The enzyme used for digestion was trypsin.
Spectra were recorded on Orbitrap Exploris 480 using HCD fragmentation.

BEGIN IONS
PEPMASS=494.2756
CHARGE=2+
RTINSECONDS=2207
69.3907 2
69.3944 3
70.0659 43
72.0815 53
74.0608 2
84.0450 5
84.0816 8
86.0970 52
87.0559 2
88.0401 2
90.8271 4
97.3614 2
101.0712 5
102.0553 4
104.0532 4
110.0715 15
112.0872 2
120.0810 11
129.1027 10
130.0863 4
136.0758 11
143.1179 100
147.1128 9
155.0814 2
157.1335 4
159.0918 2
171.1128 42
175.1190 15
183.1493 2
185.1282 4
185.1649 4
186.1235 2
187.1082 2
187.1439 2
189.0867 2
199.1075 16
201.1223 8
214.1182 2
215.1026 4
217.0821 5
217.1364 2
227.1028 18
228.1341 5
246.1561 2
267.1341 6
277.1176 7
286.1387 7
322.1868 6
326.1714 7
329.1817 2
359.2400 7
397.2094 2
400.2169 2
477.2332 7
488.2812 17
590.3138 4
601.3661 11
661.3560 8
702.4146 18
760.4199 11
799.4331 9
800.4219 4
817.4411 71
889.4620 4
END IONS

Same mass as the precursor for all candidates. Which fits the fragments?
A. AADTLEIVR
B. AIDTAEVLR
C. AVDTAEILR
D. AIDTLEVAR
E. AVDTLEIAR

E

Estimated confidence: confident
Peak assignments: 72.0815 [imm. V]; 74.0608 [imm. T]; 84.0450 [imm. E-H2O]; 86.0970 [imm. L/I]; 88.0401 [imm. D]; 102.0553 [imm. E]; 112.0872 [imm. R-NH3]; 143.1179 [a2]; 157.1335 [IA-CO internal]; 171.1128 [b2]; 175.1190 [y1]; 185.1282 [IA internal]; 187.1082 [VD-CO internal]; 189.0867 [DT-CO internal]; 215.1026 [VD internal]; 217.0821 [DT internal]; 246.1561 [y2]; 286.1387 [b3]; 359.2400 [y3]; 400.2169 [y7-H2O 2+]; 488.2812 [y4]; 601.3661 [y5]; 702.4146 [y6]; 799.4331 [y7-H2O]; 800.4219 [y7-NH3]; 817.4411 [y7]